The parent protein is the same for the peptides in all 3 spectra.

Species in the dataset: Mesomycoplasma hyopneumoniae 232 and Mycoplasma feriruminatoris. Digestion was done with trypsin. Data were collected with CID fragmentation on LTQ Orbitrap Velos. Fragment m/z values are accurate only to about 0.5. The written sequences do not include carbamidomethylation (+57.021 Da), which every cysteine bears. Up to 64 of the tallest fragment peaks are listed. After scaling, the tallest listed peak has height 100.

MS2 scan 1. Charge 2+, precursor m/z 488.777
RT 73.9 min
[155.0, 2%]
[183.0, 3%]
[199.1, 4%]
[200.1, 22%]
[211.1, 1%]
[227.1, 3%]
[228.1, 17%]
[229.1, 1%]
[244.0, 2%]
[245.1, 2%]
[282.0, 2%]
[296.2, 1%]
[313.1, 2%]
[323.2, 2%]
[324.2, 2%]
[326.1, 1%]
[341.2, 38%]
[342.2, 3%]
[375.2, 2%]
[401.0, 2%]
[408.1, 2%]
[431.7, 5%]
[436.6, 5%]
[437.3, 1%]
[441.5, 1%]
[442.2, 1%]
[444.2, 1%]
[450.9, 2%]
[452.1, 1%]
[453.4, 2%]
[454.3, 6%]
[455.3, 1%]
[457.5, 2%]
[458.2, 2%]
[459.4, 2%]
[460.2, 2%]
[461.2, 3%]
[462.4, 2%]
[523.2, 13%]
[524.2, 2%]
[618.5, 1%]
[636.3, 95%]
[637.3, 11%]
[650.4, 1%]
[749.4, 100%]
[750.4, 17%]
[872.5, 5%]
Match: NLILDNFK
Probability: 99%
Other contenders: -
Explained peaks: 200.1 is a2; 228.1 is b2; 313.1 is a3; 323.2 is b3-H2O; 324.2 is b3-NH3; 341.2 is b3; 375.2 is y6 2+; 408.1 is y3; 431.7 is y7 2+; 454.3 is b4; 455.3 is b4 isotope; 523.2 is y4; 524.2 is y4 isotope; 636.3 is y5; 637.3 is y5 isotope; 749.4 is y6; 750.4 is y6 isotope

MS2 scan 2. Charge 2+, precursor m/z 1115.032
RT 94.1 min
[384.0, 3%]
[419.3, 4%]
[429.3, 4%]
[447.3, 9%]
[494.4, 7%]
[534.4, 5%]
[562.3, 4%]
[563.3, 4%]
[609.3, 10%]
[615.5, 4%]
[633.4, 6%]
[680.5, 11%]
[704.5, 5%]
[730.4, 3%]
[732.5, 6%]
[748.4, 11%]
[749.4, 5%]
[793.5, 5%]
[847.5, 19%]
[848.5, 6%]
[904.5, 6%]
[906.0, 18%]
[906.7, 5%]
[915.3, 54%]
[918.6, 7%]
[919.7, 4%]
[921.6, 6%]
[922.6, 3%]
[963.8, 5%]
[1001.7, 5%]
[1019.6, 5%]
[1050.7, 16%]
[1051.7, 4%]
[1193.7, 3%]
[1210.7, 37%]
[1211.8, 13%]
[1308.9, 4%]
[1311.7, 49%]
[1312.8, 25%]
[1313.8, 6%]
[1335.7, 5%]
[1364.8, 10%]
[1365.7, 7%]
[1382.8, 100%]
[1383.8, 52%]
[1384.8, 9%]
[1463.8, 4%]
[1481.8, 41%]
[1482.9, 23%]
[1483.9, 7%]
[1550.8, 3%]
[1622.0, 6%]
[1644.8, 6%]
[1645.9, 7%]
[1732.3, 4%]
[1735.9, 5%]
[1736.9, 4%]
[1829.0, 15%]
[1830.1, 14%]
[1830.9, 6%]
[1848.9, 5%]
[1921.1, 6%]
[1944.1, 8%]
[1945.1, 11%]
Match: WVDPSYVATCEQIADLAYK
Probability: 99%
Other contenders: -
Explained peaks: 494.4 is y4; 609.3 is y5; 680.5 is y6; 730.4 is b6-H2O; 732.5 is y13-H2O 2+; 748.4 is b6; 749.4 is b6 isotope; 793.5 is y7; 847.5 is b7; 848.5 is b7 isotope; 904.5 is y8-NH3; 906.0 is y16-H2O 2+; 915.3 is y16 2+; 918.6 is b8; 919.7 is b8 isotope; 921.6 is y8; 922.6 is y8 isotope; 1001.7 is b9-H2O; 1019.6 is b9; 1050.7 is y9; 1051.7 is y9 isotope; 1193.7 is y10-NH3; 1210.7 is y10; 1211.8 is y10 isotope; 1311.7 is y11; 1312.8 is y11 isotope; 1364.8 is y12-H2O; 1382.8 is y12; 1383.8 is y12 isotope; 1463.8 is y13-H2O; 1481.8 is y13; 1482.9 is y13 isotope; 1644.8 is y14; 1645.9 is y14 isotope; 1735.9 is b15; 1736.9 is b15 isotope; 1829.0 is y16; 1830.1 is y16 isotope; 1848.9 is b16; 1944.1 is y17; 1945.1 is y17 isotope

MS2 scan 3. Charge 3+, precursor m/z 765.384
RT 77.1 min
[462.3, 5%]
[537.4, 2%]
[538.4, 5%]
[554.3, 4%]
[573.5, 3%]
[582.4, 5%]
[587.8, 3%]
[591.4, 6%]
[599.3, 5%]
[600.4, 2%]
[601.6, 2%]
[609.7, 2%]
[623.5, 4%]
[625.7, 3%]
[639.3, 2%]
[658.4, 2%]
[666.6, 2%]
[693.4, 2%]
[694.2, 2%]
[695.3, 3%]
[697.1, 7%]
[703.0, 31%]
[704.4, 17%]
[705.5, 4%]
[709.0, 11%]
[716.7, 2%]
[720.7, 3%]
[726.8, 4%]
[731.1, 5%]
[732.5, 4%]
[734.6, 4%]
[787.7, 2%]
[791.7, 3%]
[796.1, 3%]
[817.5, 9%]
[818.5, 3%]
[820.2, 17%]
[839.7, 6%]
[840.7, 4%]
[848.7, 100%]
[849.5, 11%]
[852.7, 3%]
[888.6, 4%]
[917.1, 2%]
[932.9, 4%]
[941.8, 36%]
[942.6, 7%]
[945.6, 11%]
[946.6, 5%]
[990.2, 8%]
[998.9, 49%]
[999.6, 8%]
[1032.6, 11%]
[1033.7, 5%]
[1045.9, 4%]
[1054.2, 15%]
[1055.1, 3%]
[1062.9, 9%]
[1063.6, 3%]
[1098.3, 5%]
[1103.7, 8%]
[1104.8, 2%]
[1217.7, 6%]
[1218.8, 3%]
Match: VAQNWGGGGHLNASGAIIESLDK
Probability: 90%
Other contenders: -
Explained peaks: 462.3 is y4; 582.4 is b5-NH3; 591.4 is y5; 599.3 is b5; 600.4 is b5 isotope; 639.3 is b6-NH3; 703.0 is y21-H2O 3+; 709.0 is y21 3+; 734.6 is y14 2+; 791.7 is y16 2+; 817.5 is y7; 818.5 is y7 isotope; 820.2 is y17 2+; 848.7 is y18 2+; 888.6 is y8; 917.1 is b19 2+; 941.8 is y19 2+; 945.6 is y9; 946.6 is y9 isotope; 998.9 is y20 2+; 1032.6 is y10; 1033.7 is y10 isotope; 1062.9 is y21 2+; 1103.7 is y11; 1104.8 is y11 isotope; 1217.7 is y12; 1218.8 is y12 isotope

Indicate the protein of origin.
DHH family phosphoesterase (mhp006, Q602E4, Mesomycoplasma hyopneumoniae).

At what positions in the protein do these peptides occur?
NLILDNFK (43-50), WVDPSYVATCEQIADLAYK (128-146), VAQNWGGGGHLNASGAIIESLDK (284-306).

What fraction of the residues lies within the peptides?
Out of 326 residues, 50; that is 15%.